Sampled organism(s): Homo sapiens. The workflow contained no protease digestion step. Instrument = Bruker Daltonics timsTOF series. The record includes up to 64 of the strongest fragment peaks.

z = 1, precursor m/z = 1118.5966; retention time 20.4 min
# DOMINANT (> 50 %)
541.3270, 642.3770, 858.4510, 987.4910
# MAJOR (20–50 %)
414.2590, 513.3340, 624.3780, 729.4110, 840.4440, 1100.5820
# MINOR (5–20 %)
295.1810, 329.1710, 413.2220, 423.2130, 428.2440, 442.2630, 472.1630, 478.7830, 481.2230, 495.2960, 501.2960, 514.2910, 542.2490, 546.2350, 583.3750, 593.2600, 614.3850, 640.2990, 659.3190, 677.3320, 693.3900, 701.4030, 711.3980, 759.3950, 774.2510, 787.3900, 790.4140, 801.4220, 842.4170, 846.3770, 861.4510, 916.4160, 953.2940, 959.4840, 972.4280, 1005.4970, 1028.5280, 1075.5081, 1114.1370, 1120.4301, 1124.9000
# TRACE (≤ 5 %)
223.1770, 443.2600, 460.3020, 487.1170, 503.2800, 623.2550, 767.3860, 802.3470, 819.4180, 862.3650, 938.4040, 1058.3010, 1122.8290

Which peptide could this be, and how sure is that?
* KEAIVTSEEL (0.99)

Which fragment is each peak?
987.4910 = b(9) | 858.4510 = b(8) | 541.3270 = b(5) | 642.3770 = b(6) | 1100.5820 = precursor-H2O | 729.4110 = b(7) | 513.3340 = a(5) | 840.4440 = b(8)-H2O | 442.2630 = b(4) | 861.4510 = y(8) | 711.3980 = b(7)-H2O | 614.3850 = a(6) | 659.3190 = y(6)-H2O | 790.4140 = y(7) | 677.3320 = y(6) | 443.2600 = b(4) M+1

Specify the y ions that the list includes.
y6, y7 and y8.

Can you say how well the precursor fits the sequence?
The calculated m/z equals 1118.5939; accordingly, the error equals +2.4 ppm.

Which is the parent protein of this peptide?
Spectrin alpha chain, non-erythrocytic 1 (SPTAN1, Q13813), residues 168 to 177.